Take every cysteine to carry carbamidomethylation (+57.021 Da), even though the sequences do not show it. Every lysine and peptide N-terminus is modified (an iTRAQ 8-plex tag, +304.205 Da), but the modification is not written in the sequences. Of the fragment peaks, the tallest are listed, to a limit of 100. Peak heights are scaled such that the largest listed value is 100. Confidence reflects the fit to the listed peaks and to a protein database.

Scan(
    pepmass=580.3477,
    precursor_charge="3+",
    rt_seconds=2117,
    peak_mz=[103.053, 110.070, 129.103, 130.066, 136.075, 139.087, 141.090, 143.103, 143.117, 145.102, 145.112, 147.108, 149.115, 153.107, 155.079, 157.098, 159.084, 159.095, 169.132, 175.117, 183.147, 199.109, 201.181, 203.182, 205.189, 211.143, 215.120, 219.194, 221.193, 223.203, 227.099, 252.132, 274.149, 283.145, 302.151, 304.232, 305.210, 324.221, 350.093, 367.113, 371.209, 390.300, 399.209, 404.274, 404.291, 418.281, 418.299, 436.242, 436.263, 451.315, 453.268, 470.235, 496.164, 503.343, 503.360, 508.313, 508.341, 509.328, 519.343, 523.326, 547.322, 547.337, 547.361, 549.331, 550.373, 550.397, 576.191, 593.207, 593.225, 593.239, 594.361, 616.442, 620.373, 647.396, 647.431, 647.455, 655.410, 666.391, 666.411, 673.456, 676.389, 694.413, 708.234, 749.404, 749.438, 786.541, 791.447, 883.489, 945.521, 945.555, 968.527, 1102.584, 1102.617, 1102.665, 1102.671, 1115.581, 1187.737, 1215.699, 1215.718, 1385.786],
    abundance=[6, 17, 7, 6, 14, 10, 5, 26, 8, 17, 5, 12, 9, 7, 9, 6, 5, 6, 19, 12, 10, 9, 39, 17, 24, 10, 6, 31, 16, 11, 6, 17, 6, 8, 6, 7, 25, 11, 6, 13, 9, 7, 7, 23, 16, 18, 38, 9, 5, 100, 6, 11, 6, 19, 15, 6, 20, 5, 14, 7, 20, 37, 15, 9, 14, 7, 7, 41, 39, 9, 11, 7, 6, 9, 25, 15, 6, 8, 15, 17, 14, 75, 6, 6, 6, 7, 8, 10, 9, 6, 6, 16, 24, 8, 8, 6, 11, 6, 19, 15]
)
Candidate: LEFPPGFPVK
How sure: 0.99
Other candidates: none
PTMs: only the fixed ones; Theoretical neutral mass: 1738.0279 Da; Precursor error: -3.8 ppm; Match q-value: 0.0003; Protein's organism: Felis catus; Precursor neutral mass: 1738.021 Da
Identified fragments: internal PPG 252.13, internal PGF 302.15, whole tag 305.21, y3++ 324.22, a1 390.30, b1 418.30, y1 451.32, a2 519.34, y7++ 523.33, b2 547.34, y2 550.40, y3 647.43, a3 666.41, b3-H2O 676.39, b3 694.41, b4 791.45, b6 945.52

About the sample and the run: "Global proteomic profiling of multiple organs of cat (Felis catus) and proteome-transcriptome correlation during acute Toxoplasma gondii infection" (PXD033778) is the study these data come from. The sample material stems from Felis catus. Sample conditions: time: 7 days post-infection. The peptides come from proteins digested with trypsin. Instrument for these spectra: TripleTOF 5600.